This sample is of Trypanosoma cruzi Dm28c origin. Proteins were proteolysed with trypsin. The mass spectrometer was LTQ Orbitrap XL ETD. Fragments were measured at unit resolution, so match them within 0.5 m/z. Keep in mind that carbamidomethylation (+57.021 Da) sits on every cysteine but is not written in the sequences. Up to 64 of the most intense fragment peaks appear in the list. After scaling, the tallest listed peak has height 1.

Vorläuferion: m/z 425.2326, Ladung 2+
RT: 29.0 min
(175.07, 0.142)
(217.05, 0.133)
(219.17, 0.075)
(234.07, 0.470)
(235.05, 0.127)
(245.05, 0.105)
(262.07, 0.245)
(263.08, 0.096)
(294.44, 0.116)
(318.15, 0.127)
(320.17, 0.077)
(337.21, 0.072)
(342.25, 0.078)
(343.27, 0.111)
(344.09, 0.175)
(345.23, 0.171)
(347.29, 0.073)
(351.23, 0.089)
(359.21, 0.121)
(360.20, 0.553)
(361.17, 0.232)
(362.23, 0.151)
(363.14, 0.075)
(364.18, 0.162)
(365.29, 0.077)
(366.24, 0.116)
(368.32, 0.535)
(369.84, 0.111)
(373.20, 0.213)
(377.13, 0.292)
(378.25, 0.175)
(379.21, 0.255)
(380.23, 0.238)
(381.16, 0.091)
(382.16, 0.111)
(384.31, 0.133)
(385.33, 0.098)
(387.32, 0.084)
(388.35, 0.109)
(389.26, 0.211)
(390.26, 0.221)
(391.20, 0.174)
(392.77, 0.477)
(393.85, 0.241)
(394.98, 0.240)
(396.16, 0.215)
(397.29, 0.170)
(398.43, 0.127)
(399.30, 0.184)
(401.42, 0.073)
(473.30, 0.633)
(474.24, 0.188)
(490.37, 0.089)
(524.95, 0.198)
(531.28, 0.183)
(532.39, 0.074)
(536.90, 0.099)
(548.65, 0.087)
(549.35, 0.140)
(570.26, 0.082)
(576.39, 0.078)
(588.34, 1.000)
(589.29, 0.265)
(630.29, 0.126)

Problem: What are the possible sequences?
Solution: NFDIGKR
Probability: 95%
Could also be: none

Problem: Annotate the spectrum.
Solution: {"y1": 175.07, "a2": 234.07, "b2-NH3": 245.05, "b2": 262.07, "y3-H2O": 342.25, "b3-H2O or y6-H2O^2": 359.21, "y3": 360.20, "y6^2": 368.32, "b3": 377.13, "y4": 473.30, "y4+i": 474.24, "y5": 588.34, "y5+i": 589.29}

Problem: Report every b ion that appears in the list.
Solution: b2 and b3.

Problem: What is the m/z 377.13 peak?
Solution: What appears at m/z 377.13 is b3, namely the first 3 residues (NFD), charge 1+.

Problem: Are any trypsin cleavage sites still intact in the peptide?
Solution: Number missed: 1, directly after K6.